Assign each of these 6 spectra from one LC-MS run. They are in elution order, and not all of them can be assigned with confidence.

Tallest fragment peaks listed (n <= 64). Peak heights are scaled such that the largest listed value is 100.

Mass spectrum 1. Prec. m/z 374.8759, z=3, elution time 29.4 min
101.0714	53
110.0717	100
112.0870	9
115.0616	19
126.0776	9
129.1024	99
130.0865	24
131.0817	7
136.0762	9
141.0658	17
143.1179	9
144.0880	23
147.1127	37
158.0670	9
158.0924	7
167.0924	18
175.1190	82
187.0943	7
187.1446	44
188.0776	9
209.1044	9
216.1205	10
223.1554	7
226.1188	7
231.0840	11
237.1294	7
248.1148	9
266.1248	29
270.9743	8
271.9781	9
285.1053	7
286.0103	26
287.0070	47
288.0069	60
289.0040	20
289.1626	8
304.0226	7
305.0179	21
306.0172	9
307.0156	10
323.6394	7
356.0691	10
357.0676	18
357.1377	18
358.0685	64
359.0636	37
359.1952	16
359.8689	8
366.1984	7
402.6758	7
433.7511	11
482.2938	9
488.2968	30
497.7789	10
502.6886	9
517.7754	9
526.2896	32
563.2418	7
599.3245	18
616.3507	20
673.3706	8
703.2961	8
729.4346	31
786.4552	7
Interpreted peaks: 175.12 y1 +R; 488.30 y5; 616.35 y6 +Q; 729.43 y7 +L; 497.78 y9^2+ +AH(+57.02); 526.29 y10^2+ +G; 158.09 y1-17; 599.32 y6-17; 517.78 y10-17^2+; 101.07 a2; 110.07 imm. H; 112.09 imm. R-17
Sequence: AGAH(+57.02)LQGGAKR
Conf.: 55%
Alternative assignments: (+57.02)-AGAHLQGGAKR (prob. 15%); something else (prob. 30%)

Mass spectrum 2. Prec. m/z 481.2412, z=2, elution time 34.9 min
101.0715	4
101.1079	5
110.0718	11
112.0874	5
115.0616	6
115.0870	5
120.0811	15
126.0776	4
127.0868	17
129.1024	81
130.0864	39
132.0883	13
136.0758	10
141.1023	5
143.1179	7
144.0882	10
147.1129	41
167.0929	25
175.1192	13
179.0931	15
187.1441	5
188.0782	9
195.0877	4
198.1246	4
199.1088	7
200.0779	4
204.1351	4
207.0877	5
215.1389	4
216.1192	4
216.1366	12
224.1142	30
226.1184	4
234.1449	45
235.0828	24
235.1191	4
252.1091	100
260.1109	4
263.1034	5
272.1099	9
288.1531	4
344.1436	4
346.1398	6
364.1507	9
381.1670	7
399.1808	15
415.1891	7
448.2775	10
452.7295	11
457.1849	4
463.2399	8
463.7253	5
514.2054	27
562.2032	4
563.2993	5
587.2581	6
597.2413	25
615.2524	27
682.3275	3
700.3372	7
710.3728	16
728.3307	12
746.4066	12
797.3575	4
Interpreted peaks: 147.11 y1 +K; 234.14 y2 +S; 448.28 y4 +TL; 563.30 y5 +D; 710.37 y6 +F; 452.73 y7^2+ +H(+57.02); 252.11 b2 +GH(+57.02); 399.18 b3 +F; 514.21 b4 +D; 615.25 b5 +T; 728.33 b6 +L; 129.10 y1-18; 130.09 y1-17; 216.14 y2-18; 381.17 b3-18; 597.24 b5-18; 797.36 b7-18; 224.11 a2; 587.26 a5; 700.34 a6; 187.14 internal TL-28; 215.14 internal TL; 263.10 internal FD; 346.14 internal FDT-18; 364.15 internal FDT; 457.18 internal H(+57.02)FD; 101.11 imm. K; 110.07 imm. H; 120.08 imm. F
Sequence: GH(+57.02)FDTLSK
Conf.: 60%
Alternative assignments: (+57.02)-GHFDTLSK (prob. 10%); something else (prob. 30%)

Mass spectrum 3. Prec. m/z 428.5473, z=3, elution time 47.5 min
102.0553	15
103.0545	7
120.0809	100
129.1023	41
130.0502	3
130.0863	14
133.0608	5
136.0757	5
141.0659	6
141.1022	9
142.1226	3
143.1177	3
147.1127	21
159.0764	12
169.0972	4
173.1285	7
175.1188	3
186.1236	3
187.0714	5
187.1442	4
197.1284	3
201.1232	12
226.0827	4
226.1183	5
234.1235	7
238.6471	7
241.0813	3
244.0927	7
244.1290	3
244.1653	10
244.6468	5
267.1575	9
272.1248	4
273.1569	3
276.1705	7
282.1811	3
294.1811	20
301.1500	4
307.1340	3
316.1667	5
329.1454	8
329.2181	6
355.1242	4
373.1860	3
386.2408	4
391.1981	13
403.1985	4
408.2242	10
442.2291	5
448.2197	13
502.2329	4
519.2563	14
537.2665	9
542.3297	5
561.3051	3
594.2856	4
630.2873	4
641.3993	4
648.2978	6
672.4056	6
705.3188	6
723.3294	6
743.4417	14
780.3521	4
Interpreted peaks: 147.11 y1 +K; 294.18 y2 +F; 408.22 y3 +N; 537.27 y4 +E; 723.33 y6 +GE; 448.22 b3 +(+57.02)-FKD; 561.31 b4 +L; 129.10 y1-18; 130.09 y1-17; 276.17 y2-18; 391.20 y3-17; 519.26 y4-18; 648.30 y5-18; 705.32 y6-18; 316.17 b2-17; 301.15 b5-17^2+; 159.08 internal GE-28; 187.07 internal GE; 226.08 internal EN-18; 244.09 internal EN; 244.13 internal KD; 102.06 imm. E; 120.08 imm. F
Sequence: (+57.02)-FKDLGEENFK
Conf.: 55%
Alternative assignments: FKDLGE(+57.02)ENFK (prob. 10%); FKD(+57.02)LGEENFK (prob. 5%); something else (prob. 30%)

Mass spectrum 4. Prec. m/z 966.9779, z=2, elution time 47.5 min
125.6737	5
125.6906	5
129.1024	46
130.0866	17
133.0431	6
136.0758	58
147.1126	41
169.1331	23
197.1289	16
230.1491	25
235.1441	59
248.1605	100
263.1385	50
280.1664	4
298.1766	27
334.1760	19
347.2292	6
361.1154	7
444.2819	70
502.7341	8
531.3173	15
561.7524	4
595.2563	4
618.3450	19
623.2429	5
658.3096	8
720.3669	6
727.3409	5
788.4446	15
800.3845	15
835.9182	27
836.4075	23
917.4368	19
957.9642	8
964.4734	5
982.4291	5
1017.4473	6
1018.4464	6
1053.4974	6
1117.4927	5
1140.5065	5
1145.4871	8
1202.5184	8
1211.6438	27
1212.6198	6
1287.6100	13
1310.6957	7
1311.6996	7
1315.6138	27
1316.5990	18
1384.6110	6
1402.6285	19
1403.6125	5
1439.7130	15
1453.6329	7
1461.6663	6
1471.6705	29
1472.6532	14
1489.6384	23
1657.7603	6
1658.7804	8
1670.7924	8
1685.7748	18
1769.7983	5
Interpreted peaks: 147.11 y1 +K; 248.16 y2 +T; 347.23 y3 +V; 444.28 y4 +P; 531.32 y5 +S; 618.35 y6 +S; 788.44 y8 +GL; 1211.64 y11 +TH(+57.02)Q; 1310.70 y12 +V; 720.37 y13^2+ +E; 800.38 y14^2+ +C(+57.02); 1670.79 y15 +A; 835.92 y15^2+; 917.44 y16^2+ +Y; 263.14 b2 +VY; 334.18 b3 +A; 623.24 b5 +C(+57.02)E; 1017.45 b8 +VTH(+57.02); 1145.49 b9 +Q; 1202.52 b10 +G; 1315.61 b11 +L; 658.31 b11^2+; 1402.63 b12 +S; 1685.77 b15 +SPV; 129.10 y1-18; 130.09 y1-17; 230.15 y2-18; 1384.61 b12-18; 1471.67 b13-18; 1472.65 b13-17; 1769.80 b16-17; 235.14 a2; 595.26 a5; 1287.61 a11; 957.96 p-18^2+; 169.13 internal PV-28; 197.13 internal PV; 280.17 internal PVT-18; 298.18 internal PVT; 361.12 internal AC(+57.02)E; 133.04 imm. C(cam); 136.08 imm. Y; 1018.45 b8 13C; 1311.70 y12 13C
Sequence: VYAC(+57.02)EVTH(+57.02)QGLSSPVTK
Conf.: 75%
Alternative assignments: something else (prob. 25%)

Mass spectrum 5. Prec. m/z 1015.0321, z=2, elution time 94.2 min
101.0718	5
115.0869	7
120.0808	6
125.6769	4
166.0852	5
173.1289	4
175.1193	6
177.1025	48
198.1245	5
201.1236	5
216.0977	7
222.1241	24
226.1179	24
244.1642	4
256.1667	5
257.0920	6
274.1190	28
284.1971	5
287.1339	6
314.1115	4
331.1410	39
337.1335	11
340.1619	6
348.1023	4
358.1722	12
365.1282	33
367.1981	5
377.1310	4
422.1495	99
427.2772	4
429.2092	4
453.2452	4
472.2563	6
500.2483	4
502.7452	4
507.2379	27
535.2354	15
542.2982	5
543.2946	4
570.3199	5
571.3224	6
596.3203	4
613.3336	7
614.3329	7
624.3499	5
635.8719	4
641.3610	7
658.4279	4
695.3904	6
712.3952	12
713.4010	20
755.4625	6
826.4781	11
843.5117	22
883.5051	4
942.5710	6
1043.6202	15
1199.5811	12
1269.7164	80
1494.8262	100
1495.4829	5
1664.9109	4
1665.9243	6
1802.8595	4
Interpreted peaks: 175.12 y1 +R; 658.43 y6; 843.51 y8 +GQ; 942.57 y9 +V; 1043.62 y10 +T; 1269.72 y12 +PE; 1494.83 y14 +PQ; 365.13 b2 +(+57.02)-FC(+57.02); 422.15 b3 +G; 535.24 b4 +L; 826.48 y8-17; 177.10 a1; 337.13 a2; 507.24 a4; 173.13 internal TV-28; 198.12 internal PQ-28; 201.12 internal TV; 226.12 internal PQ; 331.14 internal C(+57.02)GL; 101.07 imm. Q; 120.08 imm. F
Sequence: (+57.02)-FC(+57.02)GLPQPETVGQLGTVLR
Conf.: 75%
Alternative assignments: something else (prob. 25%)

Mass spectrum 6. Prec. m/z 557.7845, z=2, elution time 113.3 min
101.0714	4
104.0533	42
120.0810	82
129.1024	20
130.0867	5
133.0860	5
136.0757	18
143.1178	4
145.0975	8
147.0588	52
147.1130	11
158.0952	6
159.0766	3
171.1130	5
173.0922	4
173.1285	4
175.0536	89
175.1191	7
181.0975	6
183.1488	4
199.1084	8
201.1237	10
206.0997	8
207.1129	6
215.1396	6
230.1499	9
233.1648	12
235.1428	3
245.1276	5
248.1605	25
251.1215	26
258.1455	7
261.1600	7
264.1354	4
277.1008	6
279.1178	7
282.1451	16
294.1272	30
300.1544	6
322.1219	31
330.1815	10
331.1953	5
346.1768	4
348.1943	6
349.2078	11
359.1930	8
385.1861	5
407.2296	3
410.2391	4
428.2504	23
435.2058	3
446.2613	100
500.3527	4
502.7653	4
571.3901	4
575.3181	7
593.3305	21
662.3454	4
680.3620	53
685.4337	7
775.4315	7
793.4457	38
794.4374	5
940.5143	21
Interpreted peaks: 147.11 y1 +K; 248.16 y2 +T; 349.21 y3 +T; 446.26 y4 +P; 593.33 y5 +F; 680.36 y6 +S; 793.45 y7 +L; 940.51 y8 +F; 175.05 b1 +(+43.01)-M; 322.12 b2 +F; 435.21 b3 +L; 129.10 y1-18; 130.09 y1-17; 230.15 y2-18; 331.20 y3-18; 428.25 y4-18; 575.32 y5-18; 662.35 y6-18; 775.43 y7-18; 147.06 a1; 294.13 a2; 171.11 internal PT-28; 173.13 internal LS-28; 181.10 internal PT-18; 199.11 internal PT; 201.12 internal LS; 233.16 internal FL-28; 245.13 internal FP; 261.16 internal FL; 282.15 internal PTT-18; 300.15 internal PTT; 330.18 internal FLS-18; 346.18 internal FPT; 348.19 internal FLS; 104.05 imm. M; 120.08 imm. F
Sequence: (+43.01)-MFLSFPTTK
Conf.: 90%
Matched intensity: 82%; Cleavages seen: 8 of 8; Order not shown by the fragments: none

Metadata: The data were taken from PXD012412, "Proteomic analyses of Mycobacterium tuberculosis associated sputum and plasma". The study covers Mycobacterium tuberculosis and Homo sapiens. Proteins digested by filter-aided sample preparation (FASP) with trypsin; shotgun LC-MS/MS on an Ultimate 3000 nano-LC coupled to a Q Exactive mass spectrometer, data-dependent acquisition. Sample conditions: extract: FASP tryptic digest. Enzymatic digestion was performed using trypsin. Which instrument and fragmentation? Q Exactive and HCD.